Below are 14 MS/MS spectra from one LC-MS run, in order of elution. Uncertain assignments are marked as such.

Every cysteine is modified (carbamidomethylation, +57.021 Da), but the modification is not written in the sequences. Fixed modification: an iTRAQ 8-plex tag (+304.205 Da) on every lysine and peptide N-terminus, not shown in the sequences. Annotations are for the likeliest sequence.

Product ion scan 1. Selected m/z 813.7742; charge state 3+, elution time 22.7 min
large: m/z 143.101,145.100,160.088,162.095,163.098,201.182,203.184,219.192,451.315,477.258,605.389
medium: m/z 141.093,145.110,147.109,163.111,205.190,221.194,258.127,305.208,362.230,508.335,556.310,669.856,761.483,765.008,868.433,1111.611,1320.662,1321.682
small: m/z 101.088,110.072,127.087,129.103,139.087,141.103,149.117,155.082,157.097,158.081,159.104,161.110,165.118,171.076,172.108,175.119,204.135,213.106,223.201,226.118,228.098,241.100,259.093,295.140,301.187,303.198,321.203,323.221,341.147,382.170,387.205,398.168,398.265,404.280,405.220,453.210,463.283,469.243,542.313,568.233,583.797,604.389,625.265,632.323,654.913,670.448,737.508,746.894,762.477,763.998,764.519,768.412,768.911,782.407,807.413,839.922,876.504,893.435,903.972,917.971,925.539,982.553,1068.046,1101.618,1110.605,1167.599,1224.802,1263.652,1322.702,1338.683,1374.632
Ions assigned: none
Hits: no peptide assigned

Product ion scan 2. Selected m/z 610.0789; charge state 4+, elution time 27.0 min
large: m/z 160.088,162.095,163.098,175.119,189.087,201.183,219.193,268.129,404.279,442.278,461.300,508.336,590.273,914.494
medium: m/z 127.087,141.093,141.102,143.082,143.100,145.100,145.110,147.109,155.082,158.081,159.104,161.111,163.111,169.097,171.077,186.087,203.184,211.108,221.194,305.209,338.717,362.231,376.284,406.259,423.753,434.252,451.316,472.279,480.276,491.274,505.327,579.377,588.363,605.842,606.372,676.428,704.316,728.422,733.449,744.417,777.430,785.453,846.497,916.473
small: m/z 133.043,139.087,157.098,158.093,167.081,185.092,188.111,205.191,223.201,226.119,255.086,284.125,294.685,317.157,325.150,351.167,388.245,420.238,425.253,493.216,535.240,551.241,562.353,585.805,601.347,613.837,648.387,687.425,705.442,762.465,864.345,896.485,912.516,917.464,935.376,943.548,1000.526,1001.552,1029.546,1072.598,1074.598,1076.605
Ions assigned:
int(AGP) 226.119
int(P[Oxidation]GP) 268.129
int(GP[Oxidation]P[Oxidation]) 284.125
intact tag 305.209
int(GPP[Oxidation]G) 325.150
y4++ 338.717
a1 376.284
b1 404.279
y6++ 423.753
y1 451.316
b2 461.300
y7++ 472.279
y2 508.336
y3-NH3 562.353
y3 579.377
y10++ 605.842
y4 676.428
y5 733.449
b5 744.417
y6 846.497
y7 943.548
Hits:
* VGP[Oxidation]P[Oxidation]GPSGNAGPP[Oxidation]GPP[Oxidation]GPAGK, probability 25%
* VGPP[Oxidation]GP[Oxidation]SGNAGPP[Oxidation]GPP[Oxidation]GPAGK, probability 25%
* VGPP[Oxidation]GPSGNAGP[Oxidation]P[Oxidation]GPP[Oxidation]GPAGK, probability 15%

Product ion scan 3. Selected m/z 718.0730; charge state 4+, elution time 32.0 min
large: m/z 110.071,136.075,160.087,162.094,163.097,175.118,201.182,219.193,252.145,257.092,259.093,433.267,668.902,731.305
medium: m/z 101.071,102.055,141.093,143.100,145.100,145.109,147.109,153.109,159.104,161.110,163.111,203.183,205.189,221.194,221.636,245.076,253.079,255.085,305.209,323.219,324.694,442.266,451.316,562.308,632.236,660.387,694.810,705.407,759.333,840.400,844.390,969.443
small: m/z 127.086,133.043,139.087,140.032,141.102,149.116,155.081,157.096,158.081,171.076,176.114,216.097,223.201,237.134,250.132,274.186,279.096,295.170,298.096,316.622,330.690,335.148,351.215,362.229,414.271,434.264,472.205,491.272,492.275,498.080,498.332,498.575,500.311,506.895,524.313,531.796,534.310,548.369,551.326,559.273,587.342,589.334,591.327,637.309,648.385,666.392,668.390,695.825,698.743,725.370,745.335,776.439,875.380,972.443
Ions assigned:
Imm-Q 101.071
Imm-E 102.055
Imm-H 110.071
Imm-C(cam) 133.043
Imm-Y 136.075
y1 175.118
b1++ 221.636
b2++ 295.170
intact tag 305.209
y4++ 316.622
b3++ 330.690
y2 335.148
a1 414.271
b1 442.266
y3 472.205
b2 589.334
y4 632.236
b8++ 637.309
b3 660.387
b9++ 694.810
y5 731.305
b10++ 759.333
y6 844.390
b12-H2O++ 875.380
y7 972.443
Hits:
* HFATSCHQDEYSQQIVCHCR isolated at M+2, probability 98%
Share of listed intensity explained: 29%
Cleavages seen: 13 of 19
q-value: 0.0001
Organism: Homo sapiens

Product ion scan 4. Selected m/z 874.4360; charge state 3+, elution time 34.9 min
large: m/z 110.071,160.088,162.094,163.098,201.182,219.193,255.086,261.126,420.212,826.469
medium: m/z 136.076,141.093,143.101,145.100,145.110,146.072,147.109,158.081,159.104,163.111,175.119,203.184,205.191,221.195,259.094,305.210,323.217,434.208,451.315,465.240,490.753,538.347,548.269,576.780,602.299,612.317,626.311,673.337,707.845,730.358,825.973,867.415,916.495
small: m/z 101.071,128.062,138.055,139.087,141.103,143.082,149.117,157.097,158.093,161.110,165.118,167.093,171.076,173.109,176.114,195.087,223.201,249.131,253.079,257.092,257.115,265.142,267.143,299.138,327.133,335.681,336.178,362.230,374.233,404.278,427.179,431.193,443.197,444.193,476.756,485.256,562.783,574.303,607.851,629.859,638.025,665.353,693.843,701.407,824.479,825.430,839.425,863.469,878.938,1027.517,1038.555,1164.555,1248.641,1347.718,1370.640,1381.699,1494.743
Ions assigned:
Imm-Q 101.071
Imm-H 110.071
Imm-Y 136.076
intact tag 305.210
b5++ 434.208
y1 451.315
b1 465.240
b6++ 490.753
y2 538.347
b7++ 548.269
a2 574.303
b8++ 576.780
b2 602.299
b9++ 626.311
b3 673.337
y3 701.407
b10++ 707.845
b4 730.358
a5 839.425
b5 867.415
y6 916.495
y7-NH3 1027.517
Hits:
* CHAGHLN[Deamidated]GVYYQGGTYSK, probability 99%
Share of listed intensity explained: 26%
Cleavages seen: 14 of 17
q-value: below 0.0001
Organism: Homo sapiens

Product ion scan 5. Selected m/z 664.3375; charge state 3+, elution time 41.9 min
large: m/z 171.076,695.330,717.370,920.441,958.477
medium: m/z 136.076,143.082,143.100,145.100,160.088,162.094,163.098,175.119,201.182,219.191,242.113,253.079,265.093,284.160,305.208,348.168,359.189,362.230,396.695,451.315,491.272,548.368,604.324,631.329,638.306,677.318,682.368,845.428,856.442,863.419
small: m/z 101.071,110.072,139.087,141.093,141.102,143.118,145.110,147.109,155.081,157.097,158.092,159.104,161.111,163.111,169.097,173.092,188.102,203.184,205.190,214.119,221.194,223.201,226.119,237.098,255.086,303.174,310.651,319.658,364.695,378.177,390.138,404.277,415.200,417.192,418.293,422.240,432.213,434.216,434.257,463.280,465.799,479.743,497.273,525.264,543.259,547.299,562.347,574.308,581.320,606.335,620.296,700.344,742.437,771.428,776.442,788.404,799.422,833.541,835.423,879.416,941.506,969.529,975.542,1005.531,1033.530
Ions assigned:
y1-NH3 158.092
y1 175.119
int(GPA) 226.119
int(P[Oxidation]GA) 242.113
int(GIP[Oxidation]) 284.160
y3 303.174
y7++ 359.189
b1 362.230
int(P[Oxidation]GLM) 415.200
y4-NH3 417.192
y4 434.216
a2 463.280
y10++ 479.743
b2 491.272
int(P[Oxidation]GAP[Oxidation]GL) 525.264
int(P[Oxidation]GLMGA) 543.259
y5 547.299
b3-CH4SO 574.308
y6 604.324
b3-H2O 620.296
b4-CH4SO 631.329
b3 638.306
b4-H2O 677.318
b4 695.330
y7-NH3 700.344
y7 717.370
y8 788.404
b6-CH4SO 799.422
a6 835.423
y9 845.428
b7-CH4SO 856.442
b6 863.419
b7 920.441
y10 958.477
b8-CH4SO 969.529
a8 1005.531
b8 1033.530
Hits:
* GEM[Oxidation]GPAGIP[Oxidation]GAP[Oxidation]GLMGAR, probability 75%

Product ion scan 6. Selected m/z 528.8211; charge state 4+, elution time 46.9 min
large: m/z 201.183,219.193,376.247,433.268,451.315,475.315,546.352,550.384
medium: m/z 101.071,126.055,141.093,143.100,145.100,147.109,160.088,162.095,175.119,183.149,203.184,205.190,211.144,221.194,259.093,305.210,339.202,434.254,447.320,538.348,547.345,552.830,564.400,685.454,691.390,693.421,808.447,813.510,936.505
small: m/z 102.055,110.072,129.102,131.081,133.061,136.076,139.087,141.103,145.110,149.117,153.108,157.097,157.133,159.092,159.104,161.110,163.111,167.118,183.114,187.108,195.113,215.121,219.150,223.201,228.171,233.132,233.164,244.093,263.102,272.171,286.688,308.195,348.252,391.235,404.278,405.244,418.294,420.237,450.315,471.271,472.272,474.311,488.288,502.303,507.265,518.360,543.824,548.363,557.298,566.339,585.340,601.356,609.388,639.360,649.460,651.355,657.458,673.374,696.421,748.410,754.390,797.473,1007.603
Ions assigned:
Imm-Q 101.071
intact tag 305.210
int(PPL) 308.195
int(PLQ) 339.202
a1 348.252
b1 376.247
a2 447.320
y1 451.315
b2 475.315
int(PPPPL) 502.303
y2 538.348
y8-H2O++ 543.824
y8++ 552.830
y9++ 601.356
y3 609.388
a4 657.458
b4 685.454
y4 696.421
y5 797.473
b5 813.510
b7 1007.603
Hits:
* AVPLQPPPPLTSASK isolated at M+1, probability 99%
Share of listed intensity explained: 35%
Cleavages seen: 11 of 14
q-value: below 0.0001
Organism: Homo sapiens

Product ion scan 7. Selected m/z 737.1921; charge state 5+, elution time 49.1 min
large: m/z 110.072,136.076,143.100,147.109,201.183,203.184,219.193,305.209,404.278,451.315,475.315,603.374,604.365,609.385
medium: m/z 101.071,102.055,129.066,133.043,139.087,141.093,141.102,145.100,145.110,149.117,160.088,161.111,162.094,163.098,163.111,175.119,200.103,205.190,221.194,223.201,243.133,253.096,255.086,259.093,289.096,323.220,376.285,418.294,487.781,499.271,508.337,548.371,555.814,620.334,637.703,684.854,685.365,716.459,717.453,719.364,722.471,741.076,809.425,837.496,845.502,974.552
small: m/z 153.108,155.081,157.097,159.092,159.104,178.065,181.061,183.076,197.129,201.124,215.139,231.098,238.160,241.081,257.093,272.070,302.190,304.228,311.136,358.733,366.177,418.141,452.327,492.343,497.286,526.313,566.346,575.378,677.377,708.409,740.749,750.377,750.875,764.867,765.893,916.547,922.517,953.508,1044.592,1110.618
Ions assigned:
Imm-Q 101.071
Imm-E 102.055
Imm-H 110.072
Imm-C(cam) 133.043
intact tag 305.209
int(IHD) 366.177
a1 376.285
b1 404.278
int(CQE) 418.141
y1 451.315
b2 475.315
y6++ 487.781
y2 508.337
a3 575.378
b3 603.374
y3 609.385
y10++ 708.409
b4 716.459
y4 722.471
y14+++ 740.749
y5 837.496
b5 845.502
b6 916.547
y6 974.552
b7 1044.592
y14++ 1110.618
Hits:
* VAQLEAQCQEPCKDTVQIHDITGK isolated at M+1, probability 85%
* VAQLEAQCQ[Deamidated]EPCKDTVQIHDITGK, probability 15%
Share of listed intensity explained: 39%
Cleavages seen: 15 of 23
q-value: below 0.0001
Organism: Homo sapiens

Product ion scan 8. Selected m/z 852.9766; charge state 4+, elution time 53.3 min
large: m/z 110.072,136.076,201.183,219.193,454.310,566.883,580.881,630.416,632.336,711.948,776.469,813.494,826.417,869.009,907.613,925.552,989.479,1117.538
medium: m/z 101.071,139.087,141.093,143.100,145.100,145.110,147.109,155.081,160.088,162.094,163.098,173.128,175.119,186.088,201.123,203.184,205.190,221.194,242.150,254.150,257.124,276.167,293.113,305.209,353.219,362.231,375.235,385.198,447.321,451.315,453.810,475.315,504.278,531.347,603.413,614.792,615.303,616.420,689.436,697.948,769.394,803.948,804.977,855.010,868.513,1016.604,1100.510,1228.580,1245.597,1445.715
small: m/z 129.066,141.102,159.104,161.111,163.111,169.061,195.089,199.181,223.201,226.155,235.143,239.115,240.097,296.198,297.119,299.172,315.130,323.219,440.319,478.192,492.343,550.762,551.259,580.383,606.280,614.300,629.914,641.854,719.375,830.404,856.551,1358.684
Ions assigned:
Imm-Q 101.071
Imm-H 110.072
Imm-Y 136.076
int(PG) 155.081
int(IS-CO) 173.128
y1 175.119
int(GQ) 186.088
int(GH) 195.089
int(IS) 201.123
int(QL) 242.150
int(PGV) 254.150
int(QQ) 257.124
y2 276.167
int(YE) 293.113
int(EGQ-H2O) 297.119
int(GQL) 299.172
int(EGQ) 315.130
int(PGVV) 353.219
b1 362.231
y3 375.235
y6++ 385.198
a2 447.321
b3++ 454.310
b2 475.315
int(YEGQ) 478.192
y4 504.278
b5++ 531.347
y9-NH3++ 550.762
y9-NH3++ isotope 551.259
b6++ 580.881
y10-H2O++ 614.300
y10-NH3++ 614.792
y5-NH3 615.303
b7++ 630.416
y5 632.336
b8++ 711.948
y6 769.394
b9++ 776.469
b10++ 804.977
y7 826.417
b11++ 869.009
b3 907.613
b12++ 925.552
y8 989.479
b14-H2O++ 1016.604
y9-NH3 1100.510
y9 1117.538
y10-NH3 1228.580
y10 1245.597
y11 1358.684
y12 1445.715
Hits:
* GLKPGVVYEGQLISIQQYGHQEVTR isolated at M+1, probability 99%
Share of listed intensity explained: 65%
Cleavages seen: 23 of 24
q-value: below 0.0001
Organism: Homo sapiens

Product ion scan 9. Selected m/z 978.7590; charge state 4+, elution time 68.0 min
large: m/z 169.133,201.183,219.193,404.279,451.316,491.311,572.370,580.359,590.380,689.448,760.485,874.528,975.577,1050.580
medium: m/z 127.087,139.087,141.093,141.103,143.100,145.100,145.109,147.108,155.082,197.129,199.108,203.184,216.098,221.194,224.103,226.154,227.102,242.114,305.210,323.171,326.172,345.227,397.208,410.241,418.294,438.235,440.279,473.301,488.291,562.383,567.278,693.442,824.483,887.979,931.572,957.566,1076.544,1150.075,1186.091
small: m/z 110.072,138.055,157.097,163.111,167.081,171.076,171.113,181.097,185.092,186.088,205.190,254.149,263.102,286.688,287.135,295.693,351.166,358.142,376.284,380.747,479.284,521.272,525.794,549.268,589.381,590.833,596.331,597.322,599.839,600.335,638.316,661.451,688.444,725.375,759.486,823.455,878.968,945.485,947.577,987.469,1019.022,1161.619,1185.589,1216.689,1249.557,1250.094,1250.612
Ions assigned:
int(PSG-H2O) 224.103
int(PSG) 242.114
int(GPV) 254.149
int(ANT) 287.135
intact tag 305.210
int(PVE) 326.172
int(PEM) 358.142
a1 376.284
int(PVEA) 397.208
b1 404.279
int(PSGPV) 438.235
b2-H2O 473.301
b2 491.311
a3 562.383
int(PSGPVE) 567.278
b3-H2O 572.370
b3 590.380
a4 661.451
b4 689.448
b5 760.485
b6 874.528
a7 947.577
b7-H2O 957.566
b7 975.577
b10 1216.689
Hits:
* VSVVANTPSGPVEAFDFDEYQPEMLEKFR isolated at M+2, probability 85%
Share of listed intensity explained: 43%
Cleavages seen: 8 of 28
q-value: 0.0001
Organism: Homo sapiens

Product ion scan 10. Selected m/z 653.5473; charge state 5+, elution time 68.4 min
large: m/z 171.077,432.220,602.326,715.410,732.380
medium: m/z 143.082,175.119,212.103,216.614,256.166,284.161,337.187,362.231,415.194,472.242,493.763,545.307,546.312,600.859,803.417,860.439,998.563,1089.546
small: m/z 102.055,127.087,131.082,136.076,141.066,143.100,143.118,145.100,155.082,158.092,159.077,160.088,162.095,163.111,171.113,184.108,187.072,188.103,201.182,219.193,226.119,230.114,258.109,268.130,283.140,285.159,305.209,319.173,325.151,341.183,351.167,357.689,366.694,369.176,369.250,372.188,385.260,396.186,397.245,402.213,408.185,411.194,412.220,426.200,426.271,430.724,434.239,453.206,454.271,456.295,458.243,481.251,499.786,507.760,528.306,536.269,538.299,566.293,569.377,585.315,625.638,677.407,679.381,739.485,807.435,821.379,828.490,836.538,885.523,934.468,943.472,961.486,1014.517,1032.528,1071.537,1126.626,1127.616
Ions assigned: none
Hits: no peptide assigned

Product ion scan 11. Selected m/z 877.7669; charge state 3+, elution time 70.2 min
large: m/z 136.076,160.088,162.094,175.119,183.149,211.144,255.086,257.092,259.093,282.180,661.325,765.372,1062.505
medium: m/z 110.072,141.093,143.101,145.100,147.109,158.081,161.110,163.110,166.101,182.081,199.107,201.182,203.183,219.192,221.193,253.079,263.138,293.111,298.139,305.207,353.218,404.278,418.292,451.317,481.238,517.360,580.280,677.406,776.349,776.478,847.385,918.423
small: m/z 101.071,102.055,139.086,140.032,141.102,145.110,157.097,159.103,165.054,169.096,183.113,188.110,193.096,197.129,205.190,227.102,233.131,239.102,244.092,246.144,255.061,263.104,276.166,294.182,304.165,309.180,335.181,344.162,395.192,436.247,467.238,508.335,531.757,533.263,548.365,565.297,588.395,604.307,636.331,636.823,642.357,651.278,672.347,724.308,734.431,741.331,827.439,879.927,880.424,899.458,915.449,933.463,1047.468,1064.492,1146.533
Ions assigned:
Imm-Q 101.071
Imm-E 102.055
y1 175.119
y2 276.166
b1 436.247
y4 533.263
b2 565.297
y5 604.307
b3 636.331
y6 661.325
b4 765.372
y7 776.349
y8 847.385
b6-H2O 915.449
y9 918.423
b6 933.463
y10 1047.468
b7 1062.505
y11 1146.533
Hits:
* MEAEPAEPLAAAVEAAN[Deamidated]GAEQTR, probability 99%
Share of listed intensity explained: 20%
Cleavages seen: 16 of 22
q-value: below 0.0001
Organism: Homo sapiens

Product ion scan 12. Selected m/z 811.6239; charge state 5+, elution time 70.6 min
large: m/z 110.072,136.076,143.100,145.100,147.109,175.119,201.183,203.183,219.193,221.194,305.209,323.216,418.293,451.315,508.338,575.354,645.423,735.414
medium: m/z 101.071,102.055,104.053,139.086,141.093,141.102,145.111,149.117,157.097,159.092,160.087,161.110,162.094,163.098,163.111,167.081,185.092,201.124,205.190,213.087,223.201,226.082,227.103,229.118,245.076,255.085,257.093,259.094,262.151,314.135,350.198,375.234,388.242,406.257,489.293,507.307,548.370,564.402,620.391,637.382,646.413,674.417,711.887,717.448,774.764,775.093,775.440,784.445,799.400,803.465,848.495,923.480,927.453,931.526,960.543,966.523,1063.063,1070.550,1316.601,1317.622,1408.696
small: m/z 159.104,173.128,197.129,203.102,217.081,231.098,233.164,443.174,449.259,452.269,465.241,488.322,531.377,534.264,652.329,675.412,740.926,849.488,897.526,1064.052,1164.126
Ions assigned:
Imm-Q 101.071
Imm-E 102.055
Imm-Y 136.076
y1 175.119
y2 262.151
int(PDT) 314.135
y3 375.234
b1 406.257
int(PDTE) 443.174
y4 488.322
b2-H2O 489.293
b2 507.307
y5 575.354
b3 620.391
y6 674.417
b4 735.414
y7 803.465
b5 848.495
b6-H2O 931.526
y8 966.523
y16++ 1063.063
y12 1408.696
Hits:
* TTIDLTEDENQYSIGNLKPDTEYEVSLISR isolated at M+2, probability 90%
* TTIDLTEDEN[Deamidated]QYSIGNLKPDTEYEVSLISR isolated at M+1, probability 5%
Share of listed intensity explained: 25%
Cleavages seen: 15 of 29
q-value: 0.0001
Organism: Homo sapiens

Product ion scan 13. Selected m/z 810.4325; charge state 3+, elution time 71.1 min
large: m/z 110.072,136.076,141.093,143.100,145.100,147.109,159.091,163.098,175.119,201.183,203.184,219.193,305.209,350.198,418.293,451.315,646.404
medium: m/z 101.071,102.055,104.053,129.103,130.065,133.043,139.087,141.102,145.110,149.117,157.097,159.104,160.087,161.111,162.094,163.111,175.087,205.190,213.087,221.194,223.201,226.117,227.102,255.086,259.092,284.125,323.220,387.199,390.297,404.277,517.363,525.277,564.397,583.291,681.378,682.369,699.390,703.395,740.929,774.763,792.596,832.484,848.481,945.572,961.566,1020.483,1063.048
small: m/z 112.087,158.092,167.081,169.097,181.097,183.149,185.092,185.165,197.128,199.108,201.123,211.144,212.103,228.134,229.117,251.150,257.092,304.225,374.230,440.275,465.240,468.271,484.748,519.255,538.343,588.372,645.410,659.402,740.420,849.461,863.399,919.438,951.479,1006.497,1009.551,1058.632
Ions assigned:
Imm-Q 101.071
Imm-E 102.055
Imm-R-NH3 112.087
Imm-C(cam) 133.043
y1-NH3 158.092
Imm-W 159.091
y1 175.119
y6++ 350.198
y3 387.199
a1 390.297
b1 418.293
y9++ 484.748
b2 517.363
int(PDVGR) 525.277
y5-NH3 583.291
b3 646.404
y6-H2O 681.378
y6-NH3 682.369
y6 699.390
b4 848.481
b5 961.566
y17++ 1006.497
Hits:
* LVEW[Oxidation]IIVQCGPDVGRPDR, probability 50%
* LVEWIIVQCGP[Oxidation]DVGRPDR, probability 20%

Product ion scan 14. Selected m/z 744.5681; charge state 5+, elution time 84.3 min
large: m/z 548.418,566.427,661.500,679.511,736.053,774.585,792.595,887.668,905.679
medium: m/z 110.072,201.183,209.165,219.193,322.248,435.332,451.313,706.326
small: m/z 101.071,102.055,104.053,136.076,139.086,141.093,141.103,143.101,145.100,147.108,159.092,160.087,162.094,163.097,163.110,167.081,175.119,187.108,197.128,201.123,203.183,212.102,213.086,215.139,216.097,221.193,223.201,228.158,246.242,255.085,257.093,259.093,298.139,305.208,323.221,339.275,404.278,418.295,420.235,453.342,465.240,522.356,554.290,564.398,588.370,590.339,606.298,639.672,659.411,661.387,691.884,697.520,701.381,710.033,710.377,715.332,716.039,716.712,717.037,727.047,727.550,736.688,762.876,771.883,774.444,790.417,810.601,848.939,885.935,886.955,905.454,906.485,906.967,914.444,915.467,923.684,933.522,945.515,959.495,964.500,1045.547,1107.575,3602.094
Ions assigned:
Imm-Q 101.071
Imm-M 104.053
Imm-Y 136.076
intact tag 305.208
y1 451.313
y7++ 554.290
y2 564.398
b8++ 606.298
b10-H2O++ 706.326
b10++ 715.332
b11-H2O++ 762.876
b11++ 771.883
b13++ 885.935
y7 1107.575
Hits:
* YRGDQDATMSILDISMMTGFAPDTDDLK isolated at M+3, probability 70%

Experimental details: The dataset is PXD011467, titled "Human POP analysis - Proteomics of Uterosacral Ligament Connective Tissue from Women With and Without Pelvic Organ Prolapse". Sample organism: Homo sapiens. Sample conditions: material: uterosacral ligament connective tissue. Protease for the digest: trypsin. Measured on Q Exactive.